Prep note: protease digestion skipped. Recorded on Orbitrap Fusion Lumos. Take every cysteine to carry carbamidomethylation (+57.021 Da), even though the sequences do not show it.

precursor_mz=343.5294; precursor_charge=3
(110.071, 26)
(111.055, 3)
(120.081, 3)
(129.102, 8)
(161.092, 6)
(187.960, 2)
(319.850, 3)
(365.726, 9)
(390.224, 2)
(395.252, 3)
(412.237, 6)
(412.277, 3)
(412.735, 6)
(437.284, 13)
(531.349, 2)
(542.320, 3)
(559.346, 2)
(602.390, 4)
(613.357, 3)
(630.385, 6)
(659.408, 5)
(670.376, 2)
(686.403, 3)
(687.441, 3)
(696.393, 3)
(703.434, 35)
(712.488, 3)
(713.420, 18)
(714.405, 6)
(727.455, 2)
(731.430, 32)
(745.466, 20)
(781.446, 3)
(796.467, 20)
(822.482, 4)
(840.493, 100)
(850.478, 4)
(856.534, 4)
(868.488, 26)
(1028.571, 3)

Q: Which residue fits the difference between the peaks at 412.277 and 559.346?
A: Measured gap 147.069 versus residue mass 147.068: a match to phenylalanine (F).

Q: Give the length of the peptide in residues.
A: 9 residues in total.

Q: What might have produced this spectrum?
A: RVRFATHAA
Match probability: 0.99

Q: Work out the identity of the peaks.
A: 110.071 = Imm-H; 120.081 = b2-NH3 2+; 161.092 = y2; 395.252 = b3-NH3; 412.277 = b3; 531.349 = a4; 542.320 = b4-NH3; 559.346 = b4; 602.390 = a5; 613.357 = b5-NH3; 630.385 = b5; 703.434 = a6; 713.420 = b6-H2O; 714.405 = b6-NH3; 731.430 = b6; 840.493 = a7; 850.478 = b7-H2O; 868.488 = b7; 1028.571 = precursor

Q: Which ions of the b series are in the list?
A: b3, b4, b5, b6 and b7.